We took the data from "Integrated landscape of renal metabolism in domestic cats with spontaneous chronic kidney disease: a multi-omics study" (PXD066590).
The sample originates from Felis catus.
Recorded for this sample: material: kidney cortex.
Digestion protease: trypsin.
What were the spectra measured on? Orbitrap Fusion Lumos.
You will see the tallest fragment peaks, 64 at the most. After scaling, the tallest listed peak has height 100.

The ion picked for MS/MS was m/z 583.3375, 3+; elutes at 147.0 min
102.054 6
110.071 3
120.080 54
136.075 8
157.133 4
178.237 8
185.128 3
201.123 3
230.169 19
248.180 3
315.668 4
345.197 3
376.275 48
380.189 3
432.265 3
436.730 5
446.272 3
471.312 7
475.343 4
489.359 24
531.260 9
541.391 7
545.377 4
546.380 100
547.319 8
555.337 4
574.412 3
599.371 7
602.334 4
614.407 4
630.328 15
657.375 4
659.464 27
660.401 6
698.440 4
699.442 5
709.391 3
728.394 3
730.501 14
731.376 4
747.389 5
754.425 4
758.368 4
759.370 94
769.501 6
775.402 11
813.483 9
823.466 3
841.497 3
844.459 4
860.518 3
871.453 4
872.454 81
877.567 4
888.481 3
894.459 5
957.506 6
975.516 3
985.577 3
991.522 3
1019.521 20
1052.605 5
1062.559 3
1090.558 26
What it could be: {"(tmt)-ITESDLSLLTASIR": "fairly confident, 90%"}
Elemental formula: C73[13C]4H135N18[15N]O26 | Precursor mass error: -1.3 ppm | Explained intensity: 9% | Source protein: Calponin-homology (CH) domain-containing protein (FLNC, A0ABI7X0H7) | Residues: 1985-1998 | Order not shown by the fragments: I1-D5, A11-R14
Marked peaks: Imm-E 102.054; cleaved tag 230.169; y4 446.272; y5 547.319; b3-H2O 555.337; y6 660.401; b5 775.402; y8 860.518; b6 888.481; b7-H2O 957.506; b7 975.516
Probably mixed in: (tmt)-DEGVELFAIGIK(tmt) (3+, m/z 583.68): y1 376.275; y2 489.359; b3 531.260; y3 546.380; b4 630.328; y4 659.464; y5 730.501; b5 759.370; b6 872.454; y6 877.567; b7 1019.521; b8 1090.558